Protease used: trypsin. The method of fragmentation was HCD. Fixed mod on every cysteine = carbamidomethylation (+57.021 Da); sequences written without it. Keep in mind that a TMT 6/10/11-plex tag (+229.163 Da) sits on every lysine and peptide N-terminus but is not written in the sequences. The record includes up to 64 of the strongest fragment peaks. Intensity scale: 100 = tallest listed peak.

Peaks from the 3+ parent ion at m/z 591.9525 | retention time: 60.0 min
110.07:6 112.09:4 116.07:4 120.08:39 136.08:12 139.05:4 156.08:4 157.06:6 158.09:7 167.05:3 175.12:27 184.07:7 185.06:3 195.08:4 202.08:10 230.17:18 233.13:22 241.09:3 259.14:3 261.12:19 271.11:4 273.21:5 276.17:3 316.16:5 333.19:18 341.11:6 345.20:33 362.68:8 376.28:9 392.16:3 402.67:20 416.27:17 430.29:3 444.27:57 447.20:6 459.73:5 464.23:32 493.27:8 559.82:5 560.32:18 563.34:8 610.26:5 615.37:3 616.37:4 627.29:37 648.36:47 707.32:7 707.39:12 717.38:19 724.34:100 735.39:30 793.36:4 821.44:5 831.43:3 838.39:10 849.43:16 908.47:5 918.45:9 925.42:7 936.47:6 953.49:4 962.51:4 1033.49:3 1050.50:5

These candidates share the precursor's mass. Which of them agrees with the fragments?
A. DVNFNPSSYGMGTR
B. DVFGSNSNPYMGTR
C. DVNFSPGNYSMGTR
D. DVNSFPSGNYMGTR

B - DVFGSNSNPYMGTR. How many b and y ions match? 6 for A, 16 for B, 6 for C and 7 for D.

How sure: firm
Labelled peaks: [(112.09, "imm. R-NH3"), (120.08, "imm. F"), (136.08, "imm. Y"), (158.09, "y1-NH3"), (175.12, "y1"), (184.07, "internal SN-H2O"), (202.08, "internal SN"), (230.17, "whole tag"), (233.13, "internal PY-CO"), (259.14, "y2-NH3"), (261.12, "internal PY"), (276.17, "y2"), (316.16, "y3-NH3"), (333.19, "y3"), (345.20, "b1"), (362.68, "y6(2+)"), (392.16, "internal PYM"), (416.27, "a2"), (444.27, "b2"), (447.20, "y4-NH3"), (464.23, "y4"), (563.34, "a3"), (610.26, "y5-NH3"), (627.29, "y5"), (648.36, "b4"), (707.32, "y6-NH3"), (707.39, "a5"), (717.38, "b5-H2O"), (724.34, "y6"), (735.39, "b5"), (821.44, "a6"), (831.43, "b6-H2O"), (838.39, "y7"), (849.43, "b6"), (908.47, "a7"), (918.45, "b7-H2O"), (925.42, "y8"), (936.47, "b7"), (1033.49, "b8-NH3"), (1050.50, "b8")]